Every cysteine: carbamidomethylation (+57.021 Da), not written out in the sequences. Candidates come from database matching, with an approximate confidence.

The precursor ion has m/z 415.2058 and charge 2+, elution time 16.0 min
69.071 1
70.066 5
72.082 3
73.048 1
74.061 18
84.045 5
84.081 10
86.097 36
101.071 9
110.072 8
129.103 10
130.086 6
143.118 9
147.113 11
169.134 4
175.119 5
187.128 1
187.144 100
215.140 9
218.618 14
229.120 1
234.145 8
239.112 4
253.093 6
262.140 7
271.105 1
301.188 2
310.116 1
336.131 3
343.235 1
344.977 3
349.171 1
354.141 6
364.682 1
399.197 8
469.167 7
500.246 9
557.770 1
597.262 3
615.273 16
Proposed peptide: TLDTHDK [99%]
Modifications: none | Chemical formula: C34H56N10O14 | Calculated mass: 828.3977 Da | Cleavages seen: 6 of 6 | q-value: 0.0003 | Species: Drosophila melanogaster
What each peak is:
187.144	a(2)
86.097	immonium L/I
74.061	a(1)
615.273	y(5)
147.113	y(1)
84.081	immonium K-17
129.103	y(1)-18
500.246	y(4)
215.140	b(2)
110.072	immonium H
399.197	y(3)
262.140	y(2)
469.167	DTHD internal
130.086	y(1)-17
354.141	DTH internal
253.093	HD internal
239.112	TH internal
597.262	y(5)-18
336.131	DTH-18 internal
229.120	LD internal
364.682	y(6)^2+

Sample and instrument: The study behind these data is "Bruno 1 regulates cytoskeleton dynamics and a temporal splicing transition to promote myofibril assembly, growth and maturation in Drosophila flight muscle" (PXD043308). Sample: Drosophila melanogaster. Sample conditions: material: flight muscle. Digestion of the proteins employed trypsin. The instrument in this experiment was Q Exactive HF; ions were fragmented by HCD.